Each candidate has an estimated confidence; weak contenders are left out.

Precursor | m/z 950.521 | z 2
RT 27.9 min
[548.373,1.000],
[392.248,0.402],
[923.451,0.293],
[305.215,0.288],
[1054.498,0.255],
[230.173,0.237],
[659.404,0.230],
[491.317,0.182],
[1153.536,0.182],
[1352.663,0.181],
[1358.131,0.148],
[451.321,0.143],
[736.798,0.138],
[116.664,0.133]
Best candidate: (+304.21)-SVNC(+57.02)GTMVAQPK(+304.21) (0.99)
Calculated monoisotopic mass: 1899.0203 Da
Bonds covered: 6 of 11
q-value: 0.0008
Species: Mus musculus
Observed mass: 1899.027 Da
Residues the ladder does not order: N3-T6, V8-Q10
Assigned peaks: 548.373 is y2; 392.248 is b1; 923.451 is b6; 305.215 is tag ion; 1054.498 is b7; 659.404 is y3-NH3; 491.317 is b2; 1352.663 is b10; 451.321 is y1

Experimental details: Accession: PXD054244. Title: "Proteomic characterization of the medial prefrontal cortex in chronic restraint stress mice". Species: Mus musculus. Sample conditions: material: medial prefrontal cortex. Digestion was done with trypsin. Note that the instrument was Orbitrap Fusion Lumos.